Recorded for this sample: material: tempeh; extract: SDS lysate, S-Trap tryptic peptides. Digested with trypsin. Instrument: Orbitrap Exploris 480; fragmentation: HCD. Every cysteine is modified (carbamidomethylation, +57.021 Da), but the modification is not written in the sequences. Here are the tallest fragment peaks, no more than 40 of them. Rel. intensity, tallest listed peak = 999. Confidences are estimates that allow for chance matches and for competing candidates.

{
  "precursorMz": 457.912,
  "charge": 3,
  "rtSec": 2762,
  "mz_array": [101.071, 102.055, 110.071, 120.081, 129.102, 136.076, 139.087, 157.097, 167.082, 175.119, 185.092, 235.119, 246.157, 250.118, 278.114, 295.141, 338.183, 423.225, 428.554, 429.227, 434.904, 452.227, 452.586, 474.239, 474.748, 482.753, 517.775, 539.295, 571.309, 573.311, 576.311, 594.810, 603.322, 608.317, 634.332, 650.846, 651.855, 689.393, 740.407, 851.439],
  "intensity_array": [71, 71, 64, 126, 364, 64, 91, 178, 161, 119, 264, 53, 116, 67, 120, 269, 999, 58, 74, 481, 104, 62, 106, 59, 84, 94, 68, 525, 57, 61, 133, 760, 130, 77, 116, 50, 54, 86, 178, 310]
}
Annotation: 175.12 y1+, 338.18 y2+, 482.75 y7++, 539.30 y8++, 603.32 y9++, 651.86 y10++, 434.90 y10+++, 167.08 b2+, 295.14 b3+, 517.78 b9++, 474.24 y7-NH3++, 594.81 y9-NH3++, 278.11 b3-NH3+, 139.09 a2+, 101.07 immonium Q, 136.08 immonium Y
Leading candidate: S(-h2o)PQLQNLRDYR (high, 90%)
Calculated monoisotopic mass: 1370.7055 Da | Bonds covered: 6 of 10 | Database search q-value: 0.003 | Measured neutral mass: 1370.714 Da